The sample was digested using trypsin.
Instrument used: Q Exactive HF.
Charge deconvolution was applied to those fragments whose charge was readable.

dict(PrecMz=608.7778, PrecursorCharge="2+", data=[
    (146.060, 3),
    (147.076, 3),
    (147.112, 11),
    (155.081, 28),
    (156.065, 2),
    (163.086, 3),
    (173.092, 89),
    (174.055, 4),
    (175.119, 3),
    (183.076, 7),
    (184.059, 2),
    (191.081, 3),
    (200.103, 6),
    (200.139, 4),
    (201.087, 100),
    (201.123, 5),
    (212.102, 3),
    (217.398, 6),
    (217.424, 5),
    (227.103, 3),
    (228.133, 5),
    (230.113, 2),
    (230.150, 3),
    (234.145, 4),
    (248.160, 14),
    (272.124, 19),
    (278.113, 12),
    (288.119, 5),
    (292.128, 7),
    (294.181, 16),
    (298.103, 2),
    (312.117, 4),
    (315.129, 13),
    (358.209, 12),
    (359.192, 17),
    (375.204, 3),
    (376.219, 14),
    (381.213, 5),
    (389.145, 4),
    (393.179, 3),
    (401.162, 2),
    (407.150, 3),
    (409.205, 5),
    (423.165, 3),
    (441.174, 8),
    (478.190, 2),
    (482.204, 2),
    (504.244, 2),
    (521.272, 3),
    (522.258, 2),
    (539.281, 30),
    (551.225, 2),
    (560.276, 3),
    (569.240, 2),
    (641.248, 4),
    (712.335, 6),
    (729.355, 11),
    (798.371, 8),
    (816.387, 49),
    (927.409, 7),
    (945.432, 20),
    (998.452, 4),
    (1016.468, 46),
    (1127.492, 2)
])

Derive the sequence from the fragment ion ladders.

In neutral form, the 2+ precursor at m/z 608.7778 has a mass of 1215.541 Da.

y ions in order from the C-terminus, measured from water plus a proton (19.018):
y1 147.112: +128.094 = K
y2 248.160: +101.048 = T
y3 376.219: +128.059 = Q
y4 539.281: +163.062 = Y
y5 729.355: +190.074 = W(+3.99)
y6 816.387: +87.032 = S
y7 945.432: +129.045 = E
y8 1016.468: +71.036 = A
Remaining mass between the last y ion and MH+: 200.08 = a gap (could be A + E, or C + P, in either order)

From the N-terminus, the b series, with one proton (1.007) as its origin:
b2 201.087: +200.080 = a gap (could be A + E, or C + P, in either order)
b3 272.124: +71.037 = A
b4 401.162: +129.038 = E

These singly charged ions give only part of the sequence: [gap 200.080]AESW[Trp->Kynurenin]YQTK.

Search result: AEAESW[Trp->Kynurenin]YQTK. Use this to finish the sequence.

- AE: calculated 200.080, observed 200.080
Whole peptide: calculated 1215.541 Da, measured 1215.541.

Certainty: strong
Fragment matches: 147.112 [y1], 173.092 [a2], 183.076 [b2-H2O], 201.087 [b2], 212.102 [int QT-H2O], 230.113 [int QT], 230.150 [y2-H2O], 248.160 [y2], 272.124 [b3], 278.113 [int SW[Trp->Kynurenin]], 288.119 [int AES], 292.128 [int YQ], 358.209 [y3-H2O], 359.192 [y3-NH3], 376.219 [y3], 393.179 [int YQT], 401.162 [b4], 423.165 [int SW[Trp->Kynurenin]Y-H2O], 441.174 [int SW[Trp->Kynurenin]Y], 478.190 [int AESW[Trp->Kynurenin]], 482.204 [int W[Trp->Kynurenin]YQ], 521.272 [y4-H2O], 522.258 [y4-NH3], 539.281 [y4], 712.335 [y5-NH3], 729.355 [y5], 798.371 [y6-H2O], 816.387 [y6], 945.432 [y7], 998.452 [y8-H2O], 1016.468 [y8], 1127.492 [y9-H2O]